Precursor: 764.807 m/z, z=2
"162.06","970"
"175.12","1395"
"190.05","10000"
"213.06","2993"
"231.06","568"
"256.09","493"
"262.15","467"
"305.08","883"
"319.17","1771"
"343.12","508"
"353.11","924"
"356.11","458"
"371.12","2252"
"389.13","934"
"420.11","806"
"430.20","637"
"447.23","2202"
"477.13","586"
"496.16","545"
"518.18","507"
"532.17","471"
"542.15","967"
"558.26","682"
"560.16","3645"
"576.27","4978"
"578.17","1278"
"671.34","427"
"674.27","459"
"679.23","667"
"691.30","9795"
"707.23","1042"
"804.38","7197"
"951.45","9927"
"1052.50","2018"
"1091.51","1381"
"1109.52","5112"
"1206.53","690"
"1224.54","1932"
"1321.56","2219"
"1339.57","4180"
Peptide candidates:
  [Acetyl]-M[Oxidation]DDGTFIDEQGSR [high]
Calculated monoisotopic mass: 1527.6148 Da
Matched intensity: 88%
Bonds covered: 12 of 12
Species: Chlamydomonas reinhardtii
Observed mass: 1527.599 Da
Order not fixed by the main ion series: none
Peaks accounted for: y1+ (175.12); y2+ (262.15); y3+ (319.17); y4+ (447.23); y5+ (576.27); y6+ (691.30); y7+ (804.38); y8+ (951.45); y9+ (1052.50); y10+ (1109.52); y11+ (1224.54); y12+ (1339.57); b1+ (190.05); b2+ (305.08); b3+ (420.11); b4+ (477.13); b5+ (578.17); y4-NH3+ (430.20); y5-H2O+ (558.26); y6-NH3+ (674.27); y10-H2O+ (1091.51); y11-H2O+ (1206.53); y12-H2O+ (1321.56); b3-CH4SO+ (356.11); b5-H2O+ (560.16); b6-H2O+ (707.23); a1+ (162.06); int(DD) (231.06); int(DDGT) (389.13)

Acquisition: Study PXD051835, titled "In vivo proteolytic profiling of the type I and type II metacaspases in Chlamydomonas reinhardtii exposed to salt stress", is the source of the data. The sample material stems from Chlamydomonas reinhardtii. The study maps in vivo protease substrates of the two metacaspases (type I and type II) of the green alga Chlamydomonas reinhardtii under standard conditions and salt stress. Wild type and each metacaspase mutant were differentially labelled at protein N-termini, mixed 1:1, and N-terminal peptides enriched, giving four mixed samples (two mutants by two conditions). Protein cleavage by trypsin. MS/MS acquired on Q Exactive HF.